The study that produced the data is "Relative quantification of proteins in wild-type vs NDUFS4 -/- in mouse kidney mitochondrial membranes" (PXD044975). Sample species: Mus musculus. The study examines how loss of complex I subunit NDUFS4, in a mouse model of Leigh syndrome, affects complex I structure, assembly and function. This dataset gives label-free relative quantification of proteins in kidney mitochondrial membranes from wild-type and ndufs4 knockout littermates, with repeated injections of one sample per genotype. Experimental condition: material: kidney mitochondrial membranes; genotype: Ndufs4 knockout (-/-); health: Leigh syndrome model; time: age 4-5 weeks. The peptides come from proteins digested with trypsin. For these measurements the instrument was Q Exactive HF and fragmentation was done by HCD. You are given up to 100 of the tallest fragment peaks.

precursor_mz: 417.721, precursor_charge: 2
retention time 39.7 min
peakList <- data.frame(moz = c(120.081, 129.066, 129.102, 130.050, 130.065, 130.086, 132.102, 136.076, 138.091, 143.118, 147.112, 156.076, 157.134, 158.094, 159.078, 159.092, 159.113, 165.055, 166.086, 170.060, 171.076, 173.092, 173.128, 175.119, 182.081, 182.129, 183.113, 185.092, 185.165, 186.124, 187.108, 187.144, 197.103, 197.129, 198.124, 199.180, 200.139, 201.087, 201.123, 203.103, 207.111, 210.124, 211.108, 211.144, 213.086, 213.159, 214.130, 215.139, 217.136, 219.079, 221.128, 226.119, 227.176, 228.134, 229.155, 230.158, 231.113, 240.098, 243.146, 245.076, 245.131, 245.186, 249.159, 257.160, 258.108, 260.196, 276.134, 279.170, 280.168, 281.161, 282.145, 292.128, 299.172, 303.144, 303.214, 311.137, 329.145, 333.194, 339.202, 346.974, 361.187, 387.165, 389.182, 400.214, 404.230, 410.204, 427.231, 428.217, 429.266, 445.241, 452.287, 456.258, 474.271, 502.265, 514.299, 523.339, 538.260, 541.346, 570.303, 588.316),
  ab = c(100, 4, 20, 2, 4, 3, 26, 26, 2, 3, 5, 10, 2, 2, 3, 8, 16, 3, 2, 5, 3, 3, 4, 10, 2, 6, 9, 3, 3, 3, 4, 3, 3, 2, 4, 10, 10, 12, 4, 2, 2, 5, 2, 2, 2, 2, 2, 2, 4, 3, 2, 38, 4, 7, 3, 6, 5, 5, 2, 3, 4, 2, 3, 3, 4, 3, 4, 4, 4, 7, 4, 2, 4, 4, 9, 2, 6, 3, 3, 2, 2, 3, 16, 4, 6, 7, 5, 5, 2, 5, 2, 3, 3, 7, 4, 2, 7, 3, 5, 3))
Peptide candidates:
* QVAEQFL	fairly high, 95%
PTMs: none; Share of listed intensity explained: 32%; Bonds covered: 5 of 6; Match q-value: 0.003; Protein's organism: Mus musculus; Precursor neutral mass: 833.427 Da; Order not fixed by the main ion series: Q1-V2
Assignments:
120.08 → immonium F
132.10 → y1
200.14 → a2
538.26 → b5-H2O
228.13 → b2
410.20 → b4-H2O
281.16 → b3-H2O
329.15 → int AEQ
210.12 → b2-H2O
428.22 → b4
299.17 → b3
282.15 → b3-NH3
279.17 → y2
211.11 → b2-NH3
311.14 → int AEQ-H2O